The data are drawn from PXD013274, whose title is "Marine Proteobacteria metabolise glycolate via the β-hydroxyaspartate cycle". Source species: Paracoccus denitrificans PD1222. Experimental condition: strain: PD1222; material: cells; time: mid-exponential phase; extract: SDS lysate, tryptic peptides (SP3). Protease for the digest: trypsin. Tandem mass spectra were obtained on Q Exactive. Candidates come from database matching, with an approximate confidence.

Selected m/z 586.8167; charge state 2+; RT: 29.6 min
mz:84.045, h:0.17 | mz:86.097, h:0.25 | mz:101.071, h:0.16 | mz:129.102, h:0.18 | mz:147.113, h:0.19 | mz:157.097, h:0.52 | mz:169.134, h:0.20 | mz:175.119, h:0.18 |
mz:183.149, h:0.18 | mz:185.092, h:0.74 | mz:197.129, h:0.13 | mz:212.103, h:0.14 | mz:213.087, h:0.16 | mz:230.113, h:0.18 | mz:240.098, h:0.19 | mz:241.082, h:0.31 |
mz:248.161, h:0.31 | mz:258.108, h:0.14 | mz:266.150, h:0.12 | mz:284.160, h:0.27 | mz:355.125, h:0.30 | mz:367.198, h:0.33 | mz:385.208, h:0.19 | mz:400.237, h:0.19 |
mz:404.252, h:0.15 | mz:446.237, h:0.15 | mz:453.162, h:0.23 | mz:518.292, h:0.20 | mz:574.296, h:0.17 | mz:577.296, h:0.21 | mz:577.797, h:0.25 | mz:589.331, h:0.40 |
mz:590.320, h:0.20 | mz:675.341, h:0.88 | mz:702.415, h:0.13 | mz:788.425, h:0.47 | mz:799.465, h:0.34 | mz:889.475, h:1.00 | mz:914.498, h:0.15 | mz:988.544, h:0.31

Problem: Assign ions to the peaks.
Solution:
| m/z | ion |
|---|---|
| 175.12 | y1 +R |
| 446.24 | y4 +AAE |
| 574.30 | y5 +Q |
| 675.34 | y6 +T |
| 788.43 | y7 +I |
| 889.48 | y8 +T |
| 988.54 | y9 +V |
| 185.09 | b2 +SP |
| 284.16 | b3 +V |
| 385.21 | b4 +T |
| 266.15 | b3-H2O |
| 367.20 | b4-H2O |
| 157.10 | a2 |
| 169.13 | int(PV-CO) |
| 197.13 | int(PV) |
| 212.10 | int(TQ-H2O) |
| 230.11 | int(TQ) |
| 84.05 | immonium E-H2O |
| 86.10 | immonium L/I |
| 101.07 | immonium Q |

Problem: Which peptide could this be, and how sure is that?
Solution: SPVTITQAAER
Confidence: 99%
Probable second peptide in the scan: QEDPLANGVTK, charge 2, m/z 586.30; its peaks: y1 147.11, y2 248.16, b2 258.11, y4 404.25, y5 518.29, y6 589.33, y7 702.42, y8 799.47, y9 914.50